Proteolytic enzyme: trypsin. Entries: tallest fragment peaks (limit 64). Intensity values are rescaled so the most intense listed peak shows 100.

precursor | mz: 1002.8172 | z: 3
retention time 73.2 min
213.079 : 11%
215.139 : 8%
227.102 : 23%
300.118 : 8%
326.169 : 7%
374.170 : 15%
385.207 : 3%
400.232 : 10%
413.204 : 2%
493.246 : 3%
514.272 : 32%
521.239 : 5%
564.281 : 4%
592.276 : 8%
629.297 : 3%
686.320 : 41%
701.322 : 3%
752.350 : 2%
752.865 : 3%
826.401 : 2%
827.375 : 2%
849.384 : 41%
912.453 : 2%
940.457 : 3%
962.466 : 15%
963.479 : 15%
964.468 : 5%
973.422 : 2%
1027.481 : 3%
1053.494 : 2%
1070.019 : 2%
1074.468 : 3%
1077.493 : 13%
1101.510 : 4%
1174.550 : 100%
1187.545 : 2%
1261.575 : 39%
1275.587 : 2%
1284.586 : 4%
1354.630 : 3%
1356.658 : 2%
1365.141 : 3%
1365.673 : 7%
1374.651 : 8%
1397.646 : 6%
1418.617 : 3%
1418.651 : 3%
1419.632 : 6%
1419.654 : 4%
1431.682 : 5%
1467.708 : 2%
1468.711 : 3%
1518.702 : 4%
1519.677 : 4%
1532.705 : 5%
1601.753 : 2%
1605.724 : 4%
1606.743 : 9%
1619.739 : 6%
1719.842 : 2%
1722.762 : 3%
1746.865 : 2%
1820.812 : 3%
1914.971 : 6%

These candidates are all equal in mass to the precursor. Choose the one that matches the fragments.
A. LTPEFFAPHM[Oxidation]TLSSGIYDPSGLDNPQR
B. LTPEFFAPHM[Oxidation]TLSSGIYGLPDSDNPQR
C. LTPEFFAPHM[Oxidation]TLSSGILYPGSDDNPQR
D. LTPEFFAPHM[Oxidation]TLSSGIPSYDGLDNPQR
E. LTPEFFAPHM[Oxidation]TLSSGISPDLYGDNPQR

E

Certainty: confident, 99%
Ions assigned:
* 215.139 = b2
* 227.102 = PE internal
* 300.118 = SPD internal
* 326.169 = PDL internal
* 374.170 = PEF internal
* 400.232 = y3
* 413.204 = ISPD internal
* 514.272 = y4
* 521.239 = PEFF internal
* 592.276 = PEFFA internal
* 629.297 = y5
* 686.320 = y6
* 849.384 = y7
* 962.466 = y8
* 1077.493 = y9
* 1174.550 = y10
* 1187.545 = b10
* 1261.575 = y11
* 1356.658 = y12-18
* 1374.651 = y12
* 1431.682 = y13
* 1518.702 = y14
* 1605.724 = y15